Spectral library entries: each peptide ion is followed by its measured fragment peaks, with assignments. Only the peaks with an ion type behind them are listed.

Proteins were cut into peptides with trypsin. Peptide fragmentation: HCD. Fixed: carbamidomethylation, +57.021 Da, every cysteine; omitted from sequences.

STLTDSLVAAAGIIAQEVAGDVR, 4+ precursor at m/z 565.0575
ion 157.1324: 6 <internal IA-CO>
ion 158.0916: 3 <y1-NH3>
ion 161.0920: 8 <a2>
ion 171.0753: 5 <b2-H2O>
ion 171.1117: 7 <internal VA>
ion 173.1272: 4 <internal SL-CO>
ion 175.1185: 21 <y1>
ion 183.1118: 6 <internal SL-H2O>
ion 185.1278: 7 <internal IA>
ion 185.1642: 4 <internal LV-CO>
ion 189.0858: 8 <b2>
ion 197.1273: 6 <internal TL-H2O>
ion 200.1023: 15 <internal AQ>
ion 201.1223: 8 <internal SL>
ion 213.1587: 3 <internal LV>
ion 215.1383: 5 <internal TL>
ion 228.1325: 8 <internal VAG>
ion 240.0960: 3 <internal QE-H2O>
ion 242.1486: 7 <internal VAA>
ion 244.0918: 6 <internal AGD>
ion 257.1591: 6 <y2-NH3>
ion 258.1072: 7 <internal QE>
ion 271.1398: 9 <internal AAAG>
ion 274.1863: 100 <y2>
ion 284.1595: 8 <b3-H2O>
ion 284.1959: 5 <internal LVA>
ion 313.1855: 12 <internal IAQ>
ion 329.1448: 5 <internal AQE>
ion 355.2347: 4 <internal LVAA>
ion 389.2119: 4 <y3>
ion 417.1970: 4 <internal LTDS>
ion 426.2700: 3 <internal IIAQ>
ion 442.2296: 3 <internal IAQE>
ion 446.2331: 13 <y4>
ion 517.2719: 29 <y5>
ion 616.3392: 15 <y6>
ion 700.3486: 4 <b7-H2O>
ion 718.3601: 4 <b7>
ion 727.3725: 3 <y7-H2O>
ion 745.3792: 10 <y7>
ion 856.4120: 4 <y8-NH3>
ion 873.4385: 5 <y8>
ion 944.4778: 15 <y9>
ion 1057.5681: 7 <y10>
Match confidence: 98%